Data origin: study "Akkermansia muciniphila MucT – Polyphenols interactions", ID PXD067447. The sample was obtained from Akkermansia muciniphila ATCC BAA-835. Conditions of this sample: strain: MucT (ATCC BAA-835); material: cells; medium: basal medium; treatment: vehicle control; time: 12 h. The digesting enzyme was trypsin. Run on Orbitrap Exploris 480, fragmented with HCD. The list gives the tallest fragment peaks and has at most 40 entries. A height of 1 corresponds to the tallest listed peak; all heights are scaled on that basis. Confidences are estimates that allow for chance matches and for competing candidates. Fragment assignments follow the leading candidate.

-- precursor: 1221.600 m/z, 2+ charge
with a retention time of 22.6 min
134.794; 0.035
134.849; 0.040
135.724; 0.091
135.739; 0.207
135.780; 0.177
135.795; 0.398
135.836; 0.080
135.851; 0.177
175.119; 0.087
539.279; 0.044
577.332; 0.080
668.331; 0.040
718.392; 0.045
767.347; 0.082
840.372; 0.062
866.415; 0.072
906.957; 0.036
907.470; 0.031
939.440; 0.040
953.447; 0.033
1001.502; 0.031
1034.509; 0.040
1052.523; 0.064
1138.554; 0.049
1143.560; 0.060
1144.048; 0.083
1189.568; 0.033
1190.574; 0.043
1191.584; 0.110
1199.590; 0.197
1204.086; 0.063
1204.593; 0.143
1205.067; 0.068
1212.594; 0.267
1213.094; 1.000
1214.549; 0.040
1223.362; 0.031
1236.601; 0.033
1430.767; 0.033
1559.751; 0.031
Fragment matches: 175.119 y1, 577.332 y5, 906.957 y16^2, 767.347 b7, 866.415 b8, 953.447 b9, 1052.523 b10, 1189.568 b11, 1236.601 y11-NH3, 1559.751 y14-NH3, 1034.509 b10-H2O, 1212.594 p-H2O^2, 1213.094 p-NH3^2, 1190.574 b11 isotope
Candidates, best first:
1. (-17.03)-QFATAQHVSVHGYNGRETLTSR [good, 90%]
PTMs: cyclisation to pyroglutamate on the N-terminus
Elemental formula: C105H160N34O34
Calculated monoisotopic mass: 2441.1836 Da
Explained intensity: 44%
Bonds covered: 8 of 21
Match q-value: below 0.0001
Protein: Uncharacterized protein (Amuc_1656, B2UM31)
Position in protein: 52-73
Species: Akkermansia muciniphila
Observed mass: 2441.185 Da
Order not fixed by the main ion series: Q1-Q6, G12-E17, T18-S21